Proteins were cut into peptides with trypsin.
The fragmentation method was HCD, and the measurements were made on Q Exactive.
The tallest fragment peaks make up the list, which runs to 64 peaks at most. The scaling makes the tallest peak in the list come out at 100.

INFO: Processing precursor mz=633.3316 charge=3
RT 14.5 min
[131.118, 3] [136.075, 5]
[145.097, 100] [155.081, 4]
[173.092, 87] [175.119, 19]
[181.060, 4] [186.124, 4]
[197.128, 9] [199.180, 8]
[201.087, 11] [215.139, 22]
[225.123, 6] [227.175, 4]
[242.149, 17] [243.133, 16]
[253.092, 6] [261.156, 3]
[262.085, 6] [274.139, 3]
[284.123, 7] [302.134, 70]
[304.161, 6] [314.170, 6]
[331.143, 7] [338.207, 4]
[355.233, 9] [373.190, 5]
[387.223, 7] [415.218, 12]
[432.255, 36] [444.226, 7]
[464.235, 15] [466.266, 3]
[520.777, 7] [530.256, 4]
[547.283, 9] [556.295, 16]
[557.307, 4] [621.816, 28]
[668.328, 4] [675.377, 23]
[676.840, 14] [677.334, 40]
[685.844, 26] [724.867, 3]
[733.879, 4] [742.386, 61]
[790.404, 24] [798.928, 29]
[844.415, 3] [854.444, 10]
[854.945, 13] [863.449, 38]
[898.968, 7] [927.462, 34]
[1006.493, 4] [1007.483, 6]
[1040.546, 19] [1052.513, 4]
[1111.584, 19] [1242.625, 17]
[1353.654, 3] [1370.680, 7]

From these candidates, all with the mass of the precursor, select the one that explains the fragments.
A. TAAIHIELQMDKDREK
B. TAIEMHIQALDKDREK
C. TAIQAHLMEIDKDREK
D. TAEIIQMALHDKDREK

Option D.

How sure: secure, 99%
Peak annotations: 432.255 y3, 547.283 y4, 675.377 y5, 790.404 y6, 927.462 y7, 464.235 y7^2+, 1040.546 y8, 520.777 y8^2+, 1111.584 y9, 556.295 y9^2+, 1242.625 y10, 621.816 y10^2+, 1370.680 y11, 685.844 y11^2+, 742.386 y12^2+, 798.928 y13^2+, 863.449 y14^2+, 898.968 y15^2+, 173.092 b2, 302.134 b3, 415.218 b4, 530.256 y4-NH3, 1353.654 y11-NH3, 676.840 y11-H2O^2+, 677.334 y11-NH3^2+, 854.444 y14-H2O^2+, 155.081 b2-H2O, 284.123 b3-H2O, 724.867 b13-H2O^2+, 145.097 a2, 274.139 a3, 387.223 a4, 199.180 int. II-CO, 201.087 int. AE, 215.139 int. EI-CO, 225.123 int. EI-H2O, 227.175 int. II, 242.149 int. IQ, 243.133 int. EI, 253.092 int. HD, 314.170 int. AEI, 331.143 int. QMA, 355.233 int. IIQ, 373.190 int. IQM, 444.226 int. IQMA, 854.945 y14-H2O^2+ M+1